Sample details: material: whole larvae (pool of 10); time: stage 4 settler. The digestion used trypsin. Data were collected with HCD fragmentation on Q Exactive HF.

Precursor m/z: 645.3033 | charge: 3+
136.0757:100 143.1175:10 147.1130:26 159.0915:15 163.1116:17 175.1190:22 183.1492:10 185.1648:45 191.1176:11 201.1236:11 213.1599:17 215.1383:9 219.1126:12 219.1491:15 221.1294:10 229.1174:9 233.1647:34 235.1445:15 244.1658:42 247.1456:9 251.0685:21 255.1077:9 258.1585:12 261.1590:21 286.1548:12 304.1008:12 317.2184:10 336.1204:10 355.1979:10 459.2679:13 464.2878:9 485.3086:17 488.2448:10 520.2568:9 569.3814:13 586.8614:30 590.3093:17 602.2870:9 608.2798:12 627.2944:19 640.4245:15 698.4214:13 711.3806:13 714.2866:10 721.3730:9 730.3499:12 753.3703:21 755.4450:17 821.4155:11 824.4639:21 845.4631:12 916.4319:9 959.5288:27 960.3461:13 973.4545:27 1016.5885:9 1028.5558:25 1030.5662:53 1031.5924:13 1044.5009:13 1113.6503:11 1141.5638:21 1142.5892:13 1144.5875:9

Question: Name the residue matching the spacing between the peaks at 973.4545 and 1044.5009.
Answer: The observed gap, 71.0464, agrees with the residue mass of alanine (A), 71.0371.

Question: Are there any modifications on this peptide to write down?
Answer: Yes, this peptide carries carbamidomethylation on C6.

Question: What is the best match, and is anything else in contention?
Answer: YVWALC(cam)PAGYYMQGVR
How sure: 0.90
Alternative assignments: n/a

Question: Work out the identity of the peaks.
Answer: 136.0757 is immonium Y, 159.0915 is immonium W, 175.1190 is y1, 235.1445 is a2, 459.2679 is y4, 520.2568 is b4, 590.3093 is y5, 753.3703 is y6, 916.4319 is y7, 973.4545 is y8, 1044.5009 is y9, 1141.5638 is y10

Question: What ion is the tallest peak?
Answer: Assignment for m/z 136.0757: immonium Y, i.e. the immonium ion of tyrosine.

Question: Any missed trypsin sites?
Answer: No missed cleavages.

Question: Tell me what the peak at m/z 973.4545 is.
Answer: What appears at m/z 973.4545 is y8, namely the last 8 residues (GYYMQGVR), charge 1+.

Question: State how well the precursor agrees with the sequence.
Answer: Calc. m/z 645.3078, error -6.9 ppm.